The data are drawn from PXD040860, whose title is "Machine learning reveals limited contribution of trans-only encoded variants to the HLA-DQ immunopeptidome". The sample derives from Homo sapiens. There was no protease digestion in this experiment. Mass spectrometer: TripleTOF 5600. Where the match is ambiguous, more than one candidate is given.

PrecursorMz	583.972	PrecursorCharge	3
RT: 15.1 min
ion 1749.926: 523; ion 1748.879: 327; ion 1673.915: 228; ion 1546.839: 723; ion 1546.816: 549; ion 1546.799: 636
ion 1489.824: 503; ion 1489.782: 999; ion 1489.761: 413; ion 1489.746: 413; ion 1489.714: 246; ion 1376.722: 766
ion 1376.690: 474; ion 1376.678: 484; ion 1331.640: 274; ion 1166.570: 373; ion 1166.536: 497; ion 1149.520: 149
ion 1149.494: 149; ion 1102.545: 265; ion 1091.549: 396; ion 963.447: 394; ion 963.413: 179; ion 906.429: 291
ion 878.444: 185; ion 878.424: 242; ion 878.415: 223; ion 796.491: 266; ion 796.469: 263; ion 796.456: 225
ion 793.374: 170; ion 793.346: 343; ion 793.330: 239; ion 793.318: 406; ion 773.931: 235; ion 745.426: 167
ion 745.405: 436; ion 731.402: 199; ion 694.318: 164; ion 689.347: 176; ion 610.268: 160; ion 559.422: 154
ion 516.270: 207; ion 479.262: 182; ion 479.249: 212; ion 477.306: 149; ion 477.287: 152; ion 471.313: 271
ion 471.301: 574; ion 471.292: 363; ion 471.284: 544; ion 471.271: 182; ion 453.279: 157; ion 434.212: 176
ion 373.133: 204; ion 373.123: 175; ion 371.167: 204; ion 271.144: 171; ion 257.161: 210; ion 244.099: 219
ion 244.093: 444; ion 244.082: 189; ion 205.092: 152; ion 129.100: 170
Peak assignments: 1166.536 [y10]; 257.161 [b2 +KQ]; 471.292 [b4 +TI]; 796.456 [b7 +IPD]; 1376.690 [b11]; 1489.782 [b12 +I]; 745.405 [b12 2+]; 1546.799 [b13 +G]; 244.093 [y3-NH3]; 1149.494 [y10-NH3]; 453.279 [b4-H2O]; 434.212 [internal YRN]; 793.330 [internal PDYRNM[+15.9949]]
Proposed peptide: KQTIIPDYRNM[+15.9949]IGQG, 0.99
Modifications: oxidation on M11
Molecular formula: C75H124N22O24S
Theoretical neutral mass: 1748.8880 Da
Intensity explained: 25%
Bonds covered: 7 of 14
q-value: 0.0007